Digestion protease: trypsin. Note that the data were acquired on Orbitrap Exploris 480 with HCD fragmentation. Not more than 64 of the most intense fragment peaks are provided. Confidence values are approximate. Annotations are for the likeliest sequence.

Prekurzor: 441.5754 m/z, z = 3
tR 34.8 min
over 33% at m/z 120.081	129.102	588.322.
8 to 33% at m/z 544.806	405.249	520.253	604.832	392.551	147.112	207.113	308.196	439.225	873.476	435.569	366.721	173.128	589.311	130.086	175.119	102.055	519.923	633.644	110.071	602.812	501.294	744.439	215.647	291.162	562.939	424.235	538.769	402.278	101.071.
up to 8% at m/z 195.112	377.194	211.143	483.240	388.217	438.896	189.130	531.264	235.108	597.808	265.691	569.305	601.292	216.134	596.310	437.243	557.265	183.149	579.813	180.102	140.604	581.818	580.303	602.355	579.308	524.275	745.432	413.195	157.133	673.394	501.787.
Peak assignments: 147.112 = y1, 602.355 = y5, 673.394 = y6, 744.439 = y7, 873.476 = y8, 437.243 = y8^2, 501.294 = y9^2, 544.806 = y10^2, 588.322 = y11^2, 392.551 = y11^3, 235.108 = b2, 524.275 = b10^2, 129.102 = y1-H2O, 130.086 = y1-NH3, 579.813 = y11-NH3^2, 207.113 = a2, 435.569 = precursor-H2O^3, 102.055 = Imm-E, 120.081 = Imm-F
Candidate sequences:
1) FSSKEAAARVEK | 99%
Precursor mass error: +4.0 ppm; Bond coverage: 9 of 11; Residues whose order the peaks leave open: A8-V10